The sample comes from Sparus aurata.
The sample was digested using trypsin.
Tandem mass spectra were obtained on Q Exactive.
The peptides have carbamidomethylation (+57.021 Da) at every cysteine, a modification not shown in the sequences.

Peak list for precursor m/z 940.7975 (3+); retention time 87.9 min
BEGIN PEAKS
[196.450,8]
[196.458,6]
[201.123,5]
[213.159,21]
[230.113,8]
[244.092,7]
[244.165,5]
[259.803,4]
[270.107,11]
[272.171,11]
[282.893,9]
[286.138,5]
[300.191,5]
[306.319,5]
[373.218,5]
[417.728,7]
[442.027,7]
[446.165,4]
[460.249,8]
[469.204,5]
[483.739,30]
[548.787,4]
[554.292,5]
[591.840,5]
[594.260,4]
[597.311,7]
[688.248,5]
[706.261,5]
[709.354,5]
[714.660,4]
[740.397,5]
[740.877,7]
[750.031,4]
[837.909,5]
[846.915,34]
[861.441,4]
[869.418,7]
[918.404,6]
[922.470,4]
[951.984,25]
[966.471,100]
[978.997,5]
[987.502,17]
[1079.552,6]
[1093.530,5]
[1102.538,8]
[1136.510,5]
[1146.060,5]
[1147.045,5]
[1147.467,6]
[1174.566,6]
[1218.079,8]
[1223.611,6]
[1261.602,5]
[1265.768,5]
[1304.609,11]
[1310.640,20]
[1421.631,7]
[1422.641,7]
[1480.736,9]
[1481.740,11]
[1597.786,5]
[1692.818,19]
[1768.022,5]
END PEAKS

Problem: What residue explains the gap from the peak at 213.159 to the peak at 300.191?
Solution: They sit 87.032 apart, and that matches serine (S) (residue mass 87.032).

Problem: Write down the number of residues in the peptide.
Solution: Number of residues: 30.

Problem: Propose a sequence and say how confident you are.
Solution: VISSSGSGGDAPLPDGLSGSLPGSQHSTPR [confident, 99%]

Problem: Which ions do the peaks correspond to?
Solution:
- IS internal, 201.123
- b2, 213.159
- GDA internal, 244.092
- PDG internal, 270.107
- y2, 272.171
- DGL internal, 286.138
- b3, 300.191
- y3, 373.218
- y4, 460.249
- y9 2+, 483.739
- PGSQHS internal, 594.260
- y5, 597.311
- y15 2+, 740.877
- y17-H2O 2+, 837.909
- y17 2+, 846.915
- y8, 869.418
- y19 2+, 951.984
- y9, 966.471
- y20-NH3 2+, 978.997
- y20 2+, 987.502
- y10, 1079.552
- y23-NH3 2+, 1093.530
- y12, 1223.611
- y28 2+, 1304.609
- y13, 1310.640
- y15, 1480.736
- y15 isotope, 1481.740
- y17, 1692.818

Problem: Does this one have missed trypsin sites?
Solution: No missed cleavages.

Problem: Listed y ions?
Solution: y2, y3, y4, y5, y8, y9, y10, y12, y13, y15, y17, y19, y20 and y28.

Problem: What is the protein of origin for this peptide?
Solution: Membrane-associated guanylate kinase, WW and PDZ domain-containing protein 1 (MAGI1, A0A671UNR1), residues 196 to 225.